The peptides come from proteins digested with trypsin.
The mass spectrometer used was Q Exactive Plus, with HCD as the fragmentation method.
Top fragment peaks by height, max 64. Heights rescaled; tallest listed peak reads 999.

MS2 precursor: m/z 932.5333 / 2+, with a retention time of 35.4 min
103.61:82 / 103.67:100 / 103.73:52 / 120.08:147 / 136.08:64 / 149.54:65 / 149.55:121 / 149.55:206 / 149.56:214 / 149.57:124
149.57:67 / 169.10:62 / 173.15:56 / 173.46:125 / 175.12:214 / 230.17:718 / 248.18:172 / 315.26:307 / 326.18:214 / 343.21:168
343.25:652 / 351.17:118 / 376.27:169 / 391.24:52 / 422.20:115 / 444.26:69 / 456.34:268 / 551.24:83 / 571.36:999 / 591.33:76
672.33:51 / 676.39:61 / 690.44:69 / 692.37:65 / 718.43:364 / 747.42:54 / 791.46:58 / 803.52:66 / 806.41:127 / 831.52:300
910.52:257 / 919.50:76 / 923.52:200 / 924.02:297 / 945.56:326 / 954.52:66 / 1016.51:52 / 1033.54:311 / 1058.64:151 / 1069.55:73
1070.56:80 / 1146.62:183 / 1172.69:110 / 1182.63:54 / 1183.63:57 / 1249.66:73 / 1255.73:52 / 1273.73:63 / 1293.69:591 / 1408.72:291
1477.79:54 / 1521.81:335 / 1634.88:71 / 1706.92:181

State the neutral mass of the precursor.
The calculation (m/z − 1.00728) × 2 returns 1863.052 Da.

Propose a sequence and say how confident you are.
#1 [TMT6plex]-LLDFINLNTFTPAR [90%]

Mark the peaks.
immonium F (120.08); internal PA (169.10); y1 (175.12); cleaved tag (230.17); a1 (315.26); y3-17 (326.18); y3 (343.21); b1 (343.25); y4 (444.26); b2 (456.34); b3 (571.36); y5 (591.33); a4 (690.44); y6 (692.37); b4 (718.43); a5 (803.52); y7 (806.41); b5 (831.52); y8 (919.50); prec-18(2+) (923.52); prec-17(2+) (924.02); b6 (945.56); y9-17 (1016.51); y9 (1033.54); b7 (1058.64); y10 (1146.62); b8 (1172.69); b9-18 (1255.73); b9 (1273.73); y11 (1293.69); y12 (1408.72); y13 (1521.81)

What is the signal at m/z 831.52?
m/z 831.52 is assigned as b5, that is, the first 5 residues (LLDFI), charge 1+.

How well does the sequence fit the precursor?
Compared with the calculated m/z (932.5301), the error amounts to +3.4 ppm.